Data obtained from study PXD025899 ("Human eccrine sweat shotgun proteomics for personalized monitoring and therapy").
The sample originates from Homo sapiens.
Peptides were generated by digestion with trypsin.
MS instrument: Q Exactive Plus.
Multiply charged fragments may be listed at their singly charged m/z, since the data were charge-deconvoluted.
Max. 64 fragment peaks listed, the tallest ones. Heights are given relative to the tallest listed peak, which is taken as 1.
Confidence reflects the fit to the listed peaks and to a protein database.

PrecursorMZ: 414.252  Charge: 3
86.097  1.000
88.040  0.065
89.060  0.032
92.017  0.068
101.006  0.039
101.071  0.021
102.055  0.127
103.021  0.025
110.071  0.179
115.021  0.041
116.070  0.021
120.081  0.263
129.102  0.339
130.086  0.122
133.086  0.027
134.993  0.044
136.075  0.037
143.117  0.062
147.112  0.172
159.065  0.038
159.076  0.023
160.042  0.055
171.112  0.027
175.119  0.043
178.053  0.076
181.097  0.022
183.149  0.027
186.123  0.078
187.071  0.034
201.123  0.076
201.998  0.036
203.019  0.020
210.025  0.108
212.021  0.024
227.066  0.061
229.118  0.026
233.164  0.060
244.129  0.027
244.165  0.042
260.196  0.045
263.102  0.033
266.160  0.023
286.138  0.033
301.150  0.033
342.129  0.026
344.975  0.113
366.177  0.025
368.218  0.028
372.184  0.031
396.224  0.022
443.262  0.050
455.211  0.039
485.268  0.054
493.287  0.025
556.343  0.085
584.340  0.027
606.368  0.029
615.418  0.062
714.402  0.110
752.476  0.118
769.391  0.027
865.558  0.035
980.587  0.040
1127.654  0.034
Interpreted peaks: 147.112 -> y1 +K; 260.196 -> y2 +L; 244.165 -> y4++ +QV; 615.418 -> y5 +K; 752.476 -> y6 +H; 865.558 -> y7 +I; 980.587 -> y8 +D; 1127.654 -> y9 +F; 129.102 -> y1-H2O; 130.086 -> y1-NH3; 233.164 -> a2; 201.123 -> int(DI-CO); 229.118 -> int(DI); 263.102 -> int(FD); 266.160 -> int(HK); 366.177 -> int(DIH); 493.287 -> int(HKQV); 86.097 -> imm. L/I; 88.040 -> imm. D; 101.071 -> imm. Q; 110.071 -> imm. H; 120.081 -> imm. F
Potential peptides:
1) LFDIHKQVLK | high
Modified residues: none; Formula: C59H97N15O14; Intensity explained: 59%; Species: Homo sapiens; Measured neutral mass: 1239.734 Da